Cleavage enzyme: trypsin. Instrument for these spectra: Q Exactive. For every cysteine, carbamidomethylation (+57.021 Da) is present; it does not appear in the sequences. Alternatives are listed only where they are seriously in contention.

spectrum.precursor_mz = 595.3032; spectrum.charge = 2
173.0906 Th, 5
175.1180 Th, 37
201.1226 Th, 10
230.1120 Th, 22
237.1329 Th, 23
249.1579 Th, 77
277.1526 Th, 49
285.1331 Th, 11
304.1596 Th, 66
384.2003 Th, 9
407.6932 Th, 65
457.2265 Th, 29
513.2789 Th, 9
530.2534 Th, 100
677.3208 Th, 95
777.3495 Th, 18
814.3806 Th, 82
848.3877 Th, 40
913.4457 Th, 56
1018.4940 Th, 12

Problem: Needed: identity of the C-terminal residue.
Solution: The residue is arginine (R).

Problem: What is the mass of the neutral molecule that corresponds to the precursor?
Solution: That works out to 1188.592 Da: (m/z − 1.00728) × 2.

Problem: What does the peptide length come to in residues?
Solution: A total of 9 residues.

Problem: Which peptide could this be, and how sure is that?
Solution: YIVHFPEER
Estimated probability: 99%

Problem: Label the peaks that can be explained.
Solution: y4 (530.2534), y5 (677.3208), y6 (814.3806), a2 (249.1579), y2 (304.1596), y6(2+) (407.6932), y7 (913.4457), b2 (277.1526), y1 (175.1180), y7(2+) (457.2265), internal VH (237.1329), internal HF (285.1331), internal VHF (384.2003), b4 (513.2789)

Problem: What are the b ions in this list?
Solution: b2 and b4.

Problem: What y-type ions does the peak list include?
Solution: y1, y2, y4, y5, y6 and y7.

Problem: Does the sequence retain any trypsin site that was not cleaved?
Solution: There are none.